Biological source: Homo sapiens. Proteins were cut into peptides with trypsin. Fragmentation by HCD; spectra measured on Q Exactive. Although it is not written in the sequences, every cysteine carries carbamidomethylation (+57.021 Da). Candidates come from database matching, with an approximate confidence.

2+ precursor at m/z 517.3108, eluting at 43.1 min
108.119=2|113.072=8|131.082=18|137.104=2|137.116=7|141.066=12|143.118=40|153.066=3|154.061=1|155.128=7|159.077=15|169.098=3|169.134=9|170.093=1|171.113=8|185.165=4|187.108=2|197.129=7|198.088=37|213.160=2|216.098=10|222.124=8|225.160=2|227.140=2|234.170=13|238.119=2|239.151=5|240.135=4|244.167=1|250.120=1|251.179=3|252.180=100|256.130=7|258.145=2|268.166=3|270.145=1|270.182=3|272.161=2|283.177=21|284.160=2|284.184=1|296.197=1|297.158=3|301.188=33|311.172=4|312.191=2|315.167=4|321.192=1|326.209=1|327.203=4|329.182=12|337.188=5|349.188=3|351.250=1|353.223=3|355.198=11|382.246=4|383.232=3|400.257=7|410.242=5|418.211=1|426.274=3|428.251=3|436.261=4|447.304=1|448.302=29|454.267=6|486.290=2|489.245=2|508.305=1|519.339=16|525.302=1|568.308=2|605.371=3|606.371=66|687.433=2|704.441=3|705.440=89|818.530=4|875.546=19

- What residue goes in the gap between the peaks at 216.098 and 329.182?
  The step is 113.084; leucine or isoleucine (L/I) has residue mass 113.084 and matches it.

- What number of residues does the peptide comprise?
  The peptide has 11 residues.

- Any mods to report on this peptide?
  Yes, the following: a heavy SILAC label on K11.

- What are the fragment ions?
  y1 +K(+8) 155.128
y2 +P 252.180
y3 +V 351.250
y4 +P 448.302
y5 +A 519.339
y6 +S 606.371
y7 +V 705.440
y7²⁺ 353.223
y8 +I 818.530
y9 +G 875.546
b2 +GT 159.077
b3 +G 216.098
b4 +I 329.182
b5 +V 428.251
y1-H2O 137.116
y2-H2O 234.170
y7-H2O 687.433
b2-H2O 141.066
b3-H2O 198.088
b4-H2O 311.172
b5-H2O 410.242
b7-H2O 568.308
a2 131.082
a4 301.188
a5 400.257
parent-H2O²⁺ 508.305
GI-CO internal 143.118
AP internal 169.098
PV-CO internal 169.134
GI internal 171.113
IV-CO internal 185.165
VS internal 187.108
PV internal 197.129
IV internal 213.160
SAP-H2O internal 238.119
VSA-H2O internal 240.135
SAP internal 256.130
VSA internal 258.145
APV internal 268.166
GIV internal 270.182
TGI internal 272.161
VSAP internal 355.198

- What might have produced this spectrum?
  GTGIVSAPVPK(+8), 0.99

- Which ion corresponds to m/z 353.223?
  The ion at m/z 353.223 is y7²⁺, corresponding to the last 7 residues (VSAPVPK), charge 2+.